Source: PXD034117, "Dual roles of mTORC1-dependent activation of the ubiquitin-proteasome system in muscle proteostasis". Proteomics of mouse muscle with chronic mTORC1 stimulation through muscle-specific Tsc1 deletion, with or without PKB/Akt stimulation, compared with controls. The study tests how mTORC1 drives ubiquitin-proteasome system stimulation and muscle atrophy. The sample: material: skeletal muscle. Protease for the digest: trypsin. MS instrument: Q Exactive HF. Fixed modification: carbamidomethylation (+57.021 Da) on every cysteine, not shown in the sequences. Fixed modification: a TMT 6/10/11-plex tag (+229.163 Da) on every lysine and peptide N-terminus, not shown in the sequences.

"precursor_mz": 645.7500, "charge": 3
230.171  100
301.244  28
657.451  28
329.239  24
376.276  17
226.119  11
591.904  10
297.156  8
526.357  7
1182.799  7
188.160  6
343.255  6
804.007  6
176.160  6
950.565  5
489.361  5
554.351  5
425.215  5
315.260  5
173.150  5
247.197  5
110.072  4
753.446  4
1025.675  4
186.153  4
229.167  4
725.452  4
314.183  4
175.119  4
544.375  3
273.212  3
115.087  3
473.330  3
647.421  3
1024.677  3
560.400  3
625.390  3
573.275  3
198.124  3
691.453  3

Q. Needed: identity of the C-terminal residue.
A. K, that is, lysine.

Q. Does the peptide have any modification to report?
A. No, none.

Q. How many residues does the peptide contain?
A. 12 amino acid residues.

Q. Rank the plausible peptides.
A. VPQAQPAKPALK (very high, 99%)

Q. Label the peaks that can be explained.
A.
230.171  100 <tag ion>
301.244  28 <a1>
657.451  28 <y4>
329.239  24 <b1>
376.276  17 <y1>
226.119  11 <internal PQ>
591.904  10 <y7++>
297.156  8 <internal PQA>
526.357  7 <a3>
1182.799  7 <y7>
188.160  6 <none>
343.255  6 <none>
804.007  6 <y11++>
176.160  6 <none>
950.565  5 <none>
489.361  5 <y2>
554.351  5 <b3>
425.215  5 <internal PQAQ>
315.260  5 <none>
173.150  5 <none>
247.197  5 <none>
110.072  4 <none>
753.446  4 <b5>
1025.675  4 <none>
186.153  4 <none>
229.167  4 <none>
725.452  4 <a5>
314.183  4 <none>
175.119  4 <none>
544.375  3 <none>
273.212  3 <none>
115.087  3 <none>
473.330  3 <none>
647.421  3 <y8-NH3++>
1024.677  3 <none>
560.400  3 <y3>
625.390  3 <b4>
573.275  3 <none>
198.124  3 <internal PQ-CO>
691.453  3 <y9++>

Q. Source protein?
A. Double-stranded RNA-binding protein Staufen homolog 1 (Stau1, Q9Z108), residues 266 to 277.

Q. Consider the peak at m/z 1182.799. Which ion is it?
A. That peak, m/z 1182.799, is y7: the last 7 residues (PAKPALK), charge 1+.

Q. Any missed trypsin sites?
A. None.

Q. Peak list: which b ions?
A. b1, b3, b4 and b5.